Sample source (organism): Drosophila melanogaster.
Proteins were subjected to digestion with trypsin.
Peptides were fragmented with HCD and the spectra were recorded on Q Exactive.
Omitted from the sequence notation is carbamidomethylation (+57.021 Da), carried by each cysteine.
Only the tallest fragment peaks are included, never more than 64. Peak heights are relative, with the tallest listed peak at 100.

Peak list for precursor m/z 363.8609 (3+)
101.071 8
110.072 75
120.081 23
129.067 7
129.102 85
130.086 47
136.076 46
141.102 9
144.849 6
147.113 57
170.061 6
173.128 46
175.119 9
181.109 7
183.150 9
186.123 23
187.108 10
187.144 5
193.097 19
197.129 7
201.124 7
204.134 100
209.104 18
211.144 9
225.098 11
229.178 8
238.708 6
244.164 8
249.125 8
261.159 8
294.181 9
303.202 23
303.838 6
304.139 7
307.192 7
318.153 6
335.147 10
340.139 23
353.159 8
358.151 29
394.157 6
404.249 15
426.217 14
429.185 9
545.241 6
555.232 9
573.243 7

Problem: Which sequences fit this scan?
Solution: GYHAGSLTVGK (99%)

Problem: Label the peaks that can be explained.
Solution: 204.13 [y2+]; 129.10 [y1-H2O+]; 110.07 [imm(H)]; 147.11 [y1+]; 130.09 [y1-NH3+]; 173.13 [internal SL-CO]; 136.08 [imm(Y)]; 358.15 [b3+]; 186.12 [y2-H2O+]; 303.20 [y3+]; 340.14 [b3-H2O+]; 193.10 [a2+]; 209.10 [internal HA]; 404.25 [y4+]; 187.11 [y2-NH3+]; 429.19 [b4+]; 555.23 [b6-H2O+]; 101.07 [internal AG-CO]; 353.16 [internal HAGS]; 201.12 [internal SL]; 573.24 [b6+]; 181.11 [internal HA-CO]; 129.07 [internal AG]